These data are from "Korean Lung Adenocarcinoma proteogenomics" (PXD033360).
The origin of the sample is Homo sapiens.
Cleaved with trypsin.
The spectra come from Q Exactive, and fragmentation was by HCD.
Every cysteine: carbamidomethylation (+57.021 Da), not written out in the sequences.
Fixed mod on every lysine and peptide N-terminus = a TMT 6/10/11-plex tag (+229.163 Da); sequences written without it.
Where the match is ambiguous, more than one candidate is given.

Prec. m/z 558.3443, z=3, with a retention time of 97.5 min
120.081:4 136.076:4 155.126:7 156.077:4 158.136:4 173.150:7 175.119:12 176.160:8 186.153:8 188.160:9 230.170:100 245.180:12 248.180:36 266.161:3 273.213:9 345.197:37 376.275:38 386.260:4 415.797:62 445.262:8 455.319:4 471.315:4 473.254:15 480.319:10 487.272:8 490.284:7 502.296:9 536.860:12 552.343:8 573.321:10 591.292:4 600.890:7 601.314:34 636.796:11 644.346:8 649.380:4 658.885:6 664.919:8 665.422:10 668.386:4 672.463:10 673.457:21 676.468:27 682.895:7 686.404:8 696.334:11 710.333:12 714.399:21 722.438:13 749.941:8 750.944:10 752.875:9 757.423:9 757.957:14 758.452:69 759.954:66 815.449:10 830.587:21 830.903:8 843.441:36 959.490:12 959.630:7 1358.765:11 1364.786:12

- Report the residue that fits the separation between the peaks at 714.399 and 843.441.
  A difference of 129.042 is observed; it matches glutamate (E), residue mass 129.043.

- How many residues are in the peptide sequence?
  8 residues long.

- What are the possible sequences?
  DQQLEPKK
Certainty: confident

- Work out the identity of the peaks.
  230.170 intact tag; 345.197 b1; 376.275 y1; 415.797 y3^2+; 445.262 a2; 471.315 y4-H2O^2+; 473.254 b2; 480.319 y4^2+; 536.860 y5^2+; 552.343 p-H2O^3+; 573.321 a3; 600.890 y6^2+; 601.314 b3; 649.380 b7^2+; 664.919 y7^2+; 665.422 y7^2+ isotope; 686.404 a4; 714.399 b4; 815.449 a5; 830.587 y3; 843.441 b5; 959.630 y4

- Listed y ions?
  y1, y3, y4, y5, y6 and y7.

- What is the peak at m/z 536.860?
  m/z 536.860, ion y5^2+, the last 5 residues (LEPKK), charge 2+.

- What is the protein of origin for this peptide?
  Stromal membrane-associated protein 1 (SMAP1, Q8IYB5), residues 197 to 204.

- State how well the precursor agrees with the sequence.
  The m/z calculates to 558.3449, so the error is -1.0 ppm.